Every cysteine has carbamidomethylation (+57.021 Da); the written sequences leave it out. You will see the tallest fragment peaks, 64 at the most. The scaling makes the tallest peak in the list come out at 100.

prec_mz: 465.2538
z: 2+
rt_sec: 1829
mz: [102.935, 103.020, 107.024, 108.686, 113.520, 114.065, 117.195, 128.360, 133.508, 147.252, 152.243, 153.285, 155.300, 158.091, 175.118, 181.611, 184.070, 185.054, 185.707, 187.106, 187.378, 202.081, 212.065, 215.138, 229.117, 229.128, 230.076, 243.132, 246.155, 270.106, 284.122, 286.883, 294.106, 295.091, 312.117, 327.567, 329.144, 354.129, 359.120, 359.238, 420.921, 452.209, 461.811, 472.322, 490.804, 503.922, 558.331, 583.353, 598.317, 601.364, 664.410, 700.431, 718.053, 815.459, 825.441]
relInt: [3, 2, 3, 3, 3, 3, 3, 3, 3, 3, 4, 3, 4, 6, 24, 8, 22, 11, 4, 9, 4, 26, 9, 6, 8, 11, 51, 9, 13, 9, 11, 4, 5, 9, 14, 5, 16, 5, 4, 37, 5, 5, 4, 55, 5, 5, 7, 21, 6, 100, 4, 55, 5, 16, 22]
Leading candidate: NDVEIIAR - very strong
Bond coverage: 7 of 7
Observed mass: 928.493 Da
Identified fragments:
158.091: y1-NH3
175.118: y1
202.081: a2
212.065: b2-H2O
215.138: internal EI-CO
229.117: internal VE
229.128: y2-NH3
230.076: b2
243.132: internal EI
246.155: y2
312.117: b3-NH3
329.144: b3
359.238: y3
472.322: y4
583.353: y5-H2O
601.364: y5
700.431: y6
815.459: y7

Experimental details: Enzyme used for proteolysis: trypsin. Spectra from Orbitrap Fusion Lumos, fragmentation method HCD.